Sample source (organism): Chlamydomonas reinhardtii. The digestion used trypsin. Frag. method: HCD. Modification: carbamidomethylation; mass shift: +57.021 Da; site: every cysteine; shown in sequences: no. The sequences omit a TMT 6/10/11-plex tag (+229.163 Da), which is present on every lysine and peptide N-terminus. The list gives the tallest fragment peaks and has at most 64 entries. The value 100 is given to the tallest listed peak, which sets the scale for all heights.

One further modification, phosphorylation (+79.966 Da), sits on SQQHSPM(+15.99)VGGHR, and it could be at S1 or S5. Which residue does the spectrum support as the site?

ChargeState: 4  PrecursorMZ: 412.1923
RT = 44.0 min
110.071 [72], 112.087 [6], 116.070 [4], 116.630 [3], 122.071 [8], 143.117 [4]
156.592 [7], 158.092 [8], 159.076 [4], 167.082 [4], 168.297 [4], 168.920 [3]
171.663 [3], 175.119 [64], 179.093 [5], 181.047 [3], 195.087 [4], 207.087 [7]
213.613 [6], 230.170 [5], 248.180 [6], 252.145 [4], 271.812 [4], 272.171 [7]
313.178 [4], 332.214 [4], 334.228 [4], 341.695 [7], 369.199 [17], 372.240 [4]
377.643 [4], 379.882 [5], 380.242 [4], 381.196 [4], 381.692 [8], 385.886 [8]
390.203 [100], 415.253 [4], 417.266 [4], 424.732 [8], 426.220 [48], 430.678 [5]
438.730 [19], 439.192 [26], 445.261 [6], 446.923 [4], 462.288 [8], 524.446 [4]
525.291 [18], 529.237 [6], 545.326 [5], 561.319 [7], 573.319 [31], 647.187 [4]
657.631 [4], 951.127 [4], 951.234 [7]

b2+ at 445.261 and b3+ at 573.319 can be matched with the modification on S5, but not with it on S1. The site is S5: SQQHS(+79.97)PM(+15.99)VGGHR.

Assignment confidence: firm, 99%
Fragment assignments:
  390.203 b5-H3PO4++
  110.071 immonium H
  175.119 y1+
  426.220 y4+
  573.319 b3+
  439.192 b5++
  438.730 b6-H3PO4++
  525.291 y5+
  369.199 y3+
  158.092 y1-NH3+
  156.592 y2++
  112.087 immonium R-NH3
  445.261 b2+
  213.613 y4++
  230.170 intact tag
  545.326 a3+
  430.678 b5-NH3++
  417.266 a2+
  195.087 int(GH)